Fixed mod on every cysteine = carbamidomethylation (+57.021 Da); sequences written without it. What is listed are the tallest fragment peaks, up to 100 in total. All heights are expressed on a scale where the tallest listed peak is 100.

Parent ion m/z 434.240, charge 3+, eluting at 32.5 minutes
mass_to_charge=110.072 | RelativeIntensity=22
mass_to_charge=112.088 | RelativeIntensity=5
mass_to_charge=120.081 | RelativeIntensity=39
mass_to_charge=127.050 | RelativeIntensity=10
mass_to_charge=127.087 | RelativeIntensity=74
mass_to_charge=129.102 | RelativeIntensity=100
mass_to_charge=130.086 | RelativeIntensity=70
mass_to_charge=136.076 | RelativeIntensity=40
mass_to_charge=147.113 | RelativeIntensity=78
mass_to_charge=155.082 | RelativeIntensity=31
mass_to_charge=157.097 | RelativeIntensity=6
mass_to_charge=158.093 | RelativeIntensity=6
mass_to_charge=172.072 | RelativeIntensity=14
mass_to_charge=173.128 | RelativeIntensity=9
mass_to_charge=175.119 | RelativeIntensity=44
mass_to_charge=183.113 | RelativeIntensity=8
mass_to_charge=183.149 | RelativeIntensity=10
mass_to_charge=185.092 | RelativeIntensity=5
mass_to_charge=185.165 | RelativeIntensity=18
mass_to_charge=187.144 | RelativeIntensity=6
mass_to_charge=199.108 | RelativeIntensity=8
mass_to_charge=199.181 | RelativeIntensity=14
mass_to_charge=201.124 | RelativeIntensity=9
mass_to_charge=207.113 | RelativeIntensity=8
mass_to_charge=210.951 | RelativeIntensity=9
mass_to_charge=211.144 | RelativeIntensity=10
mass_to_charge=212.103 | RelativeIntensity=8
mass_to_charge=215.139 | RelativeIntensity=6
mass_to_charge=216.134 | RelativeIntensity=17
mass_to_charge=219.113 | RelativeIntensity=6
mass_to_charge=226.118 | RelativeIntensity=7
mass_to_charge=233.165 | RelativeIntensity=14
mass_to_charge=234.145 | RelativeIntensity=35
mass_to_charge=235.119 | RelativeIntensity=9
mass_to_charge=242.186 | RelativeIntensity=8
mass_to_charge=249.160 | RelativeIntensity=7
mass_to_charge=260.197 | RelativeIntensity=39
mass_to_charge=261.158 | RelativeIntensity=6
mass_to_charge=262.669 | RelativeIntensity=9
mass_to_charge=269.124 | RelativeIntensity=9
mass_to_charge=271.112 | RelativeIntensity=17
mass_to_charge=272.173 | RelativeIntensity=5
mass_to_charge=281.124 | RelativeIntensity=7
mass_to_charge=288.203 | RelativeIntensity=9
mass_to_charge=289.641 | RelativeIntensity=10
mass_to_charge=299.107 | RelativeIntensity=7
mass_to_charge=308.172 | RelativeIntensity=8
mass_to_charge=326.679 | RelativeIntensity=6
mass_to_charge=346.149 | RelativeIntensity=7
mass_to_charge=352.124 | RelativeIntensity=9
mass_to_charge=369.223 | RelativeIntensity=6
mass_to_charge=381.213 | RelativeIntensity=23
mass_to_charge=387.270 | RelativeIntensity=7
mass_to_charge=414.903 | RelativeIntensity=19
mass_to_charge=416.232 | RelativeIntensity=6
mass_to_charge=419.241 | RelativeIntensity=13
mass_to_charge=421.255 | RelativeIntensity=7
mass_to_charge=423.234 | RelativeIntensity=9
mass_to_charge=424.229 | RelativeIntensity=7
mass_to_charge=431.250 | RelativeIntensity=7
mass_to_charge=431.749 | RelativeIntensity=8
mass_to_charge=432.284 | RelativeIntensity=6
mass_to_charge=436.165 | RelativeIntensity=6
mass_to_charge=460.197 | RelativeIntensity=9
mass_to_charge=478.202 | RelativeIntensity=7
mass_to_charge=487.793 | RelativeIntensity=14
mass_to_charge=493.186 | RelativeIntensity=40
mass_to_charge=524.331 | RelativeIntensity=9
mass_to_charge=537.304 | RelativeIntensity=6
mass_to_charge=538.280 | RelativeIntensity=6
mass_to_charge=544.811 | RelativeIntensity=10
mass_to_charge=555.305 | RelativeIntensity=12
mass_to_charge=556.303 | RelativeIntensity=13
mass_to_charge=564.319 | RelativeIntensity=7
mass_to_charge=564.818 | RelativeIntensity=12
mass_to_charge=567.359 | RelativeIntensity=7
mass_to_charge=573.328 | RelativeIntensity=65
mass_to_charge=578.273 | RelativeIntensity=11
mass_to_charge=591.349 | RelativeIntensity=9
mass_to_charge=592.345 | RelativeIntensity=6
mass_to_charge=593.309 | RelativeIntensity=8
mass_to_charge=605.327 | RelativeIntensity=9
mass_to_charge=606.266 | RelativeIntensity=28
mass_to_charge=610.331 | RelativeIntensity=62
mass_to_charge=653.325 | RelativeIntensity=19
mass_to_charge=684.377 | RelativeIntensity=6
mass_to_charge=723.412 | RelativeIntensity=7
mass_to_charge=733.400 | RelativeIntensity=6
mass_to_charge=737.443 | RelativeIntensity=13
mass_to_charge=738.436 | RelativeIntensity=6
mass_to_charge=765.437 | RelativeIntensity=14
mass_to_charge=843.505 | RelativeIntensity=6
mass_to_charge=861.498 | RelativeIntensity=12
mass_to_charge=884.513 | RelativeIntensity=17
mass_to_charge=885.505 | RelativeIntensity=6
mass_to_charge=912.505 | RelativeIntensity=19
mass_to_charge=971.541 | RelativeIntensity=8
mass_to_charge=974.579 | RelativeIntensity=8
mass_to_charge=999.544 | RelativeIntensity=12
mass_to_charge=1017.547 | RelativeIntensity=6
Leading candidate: GPGNLNRPIFSK via the M+1 peak (0.80); or GPGN(deam)LNRPIFSK (0.10)
The 1 Da shift has two readings: isotope or deamidation.
Protein: Midasin (MDN1, Q9NU22)
Protein's organism: Homo sapiens
Measured neutral mass: 1299.698 Da (M+1 peak)
Labelled peaks (first sequence): 112.09 imm(R-NH3), 120.08 imm(F), 127.09 a2, 129.10 y1-H2O, 130.09 y1-NH3, 147.11 y1, 155.08 b2, 212.10 b3, 216.13 y2-H2O, 234.15 y2, 269.12 internal PGN, 381.21 y3, 414.90 y11 3+, 431.25 y7 2+, 431.75 y7 2+ M+1, 487.79 y8 2+, 544.81 y9 2+, 564.32 y10-H2O 2+, 564.82 y10-NH3 2+, 573.33 y10 2+, 591.35 y5, 861.50 y7, 974.58 y8

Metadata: Species sampled: Homo sapiens. Digestion: trypsin. The experiment used HCD for fragmentation.